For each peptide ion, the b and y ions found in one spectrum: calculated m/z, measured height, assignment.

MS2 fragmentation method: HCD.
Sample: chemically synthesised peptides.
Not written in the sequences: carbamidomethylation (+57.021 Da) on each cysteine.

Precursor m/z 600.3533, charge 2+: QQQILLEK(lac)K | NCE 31
pic 147.113 / 100 y1
pic 257.124 / 38 b2
pic 347.229 / 79 y2
pic 476.271 / 67 y3
pic 498.267 / 3 b4
pic 589.356 / 54 y4
pic 611.351 / 15 b5
pic 702.440 / 81 y5
pic 815.524 / 56 y6
pic 853.478 / 12 b7
pic 943.582 / 32 y7

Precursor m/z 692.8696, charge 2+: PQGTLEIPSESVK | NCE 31
pic 147.113 / 50 y1
pic 226.119 / 67 b2
pic 246.181 / 8 y2
pic 283.140 / 16 b3
pic 384.188 / 32 b4
pic 462.256 / 36 y4
pic 497.272 / 5 b5
pic 626.314 / 27 b6
pic 646.341 / 100 y6
pic 739.398 / 27 b7
pic 759.425 / 23 y7
pic 888.467 / 27 y8
pic 1001.551 / 19 y9
pic 1052.526 / 1 b10
pic 1102.599 / 3 y10
pic 1139.558 / 1 b11
pic 1159.620 / 46 y11
pic 1238.626 / 1 b12
pic 1287.679 / 8 y12

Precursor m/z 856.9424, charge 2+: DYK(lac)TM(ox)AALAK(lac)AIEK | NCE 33
pic 147.113 / 45 y1
pic 276.155 / 35 y2
pic 279.098 / 12 b2
pic 389.239 / 27 y3
pic 460.277 / 62 y4
pic 479.214 / 100 b3
pic 580.261 / 21 b4
pic 660.393 / 57 y5
pic 731.430 / 67 y6
pic 799.429 / 13 y13(2+)
pic 844.514 / 62 y7
pic 915.551 / 58 y8
pic 986.588 / 75 y9
pic 1133.623 / 43 y10
pic 1234.671 / 81 y11

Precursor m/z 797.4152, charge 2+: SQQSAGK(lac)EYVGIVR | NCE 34
pic 175.119 / 28 y1
pic 216.098 / 61 b2
pic 274.187 / 12 y2
pic 344.156 / 21 b3
pic 387.271 / 4 y3
pic 431.188 / 7 b4
pic 444.293 / 38 y4
pic 543.361 / 15 y5
pic 706.425 / 34 y6
pic 835.467 / 50 y7
pic 1035.583 / 20 y8
pic 1051.469 / 2 b9
pic 1092.605 / 100 y9
pic 1163.642 / 55 y10
pic 1250.674 / 90 y11
pic 1378.733 / 37 y12

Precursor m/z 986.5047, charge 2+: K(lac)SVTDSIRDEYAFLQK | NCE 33
pic 147.113 / 69 y1
pic 275.171 / 59 y2
pic 288.155 / 33 b2
pic 387.224 / 18 b3
pic 388.255 / 43 y3
pic 488.271 / 12 b4
pic 535.324 / 27 y4
pic 602.296 / 65 b10(2+)
pic 606.361 / 18 y5
pic 683.828 / 49 b11(2+)
pic 719.346 / 57 b12(2+)
pic 792.881 / 14 b13(2+)
pic 793.396 / 12 y13(2+)
pic 886.447 / 13 y15(2+)
pic 959.516 / 13 b8
pic 1074.543 / 13 b9
pic 1169.595 / 15 y9
pic 1203.585 / 46 b10
pic 1366.649 / 25 b11
pic 1369.711 / 31 y11
pic 1437.686 / 87 b12
pic 1484.738 / 19 y12
pic 1584.754 / 100 b13
pic 1585.786 / 69 y13
pic 1684.854 / 14 y14
pic 1697.838 / 92 b14
pic 1825.897 / 22 b15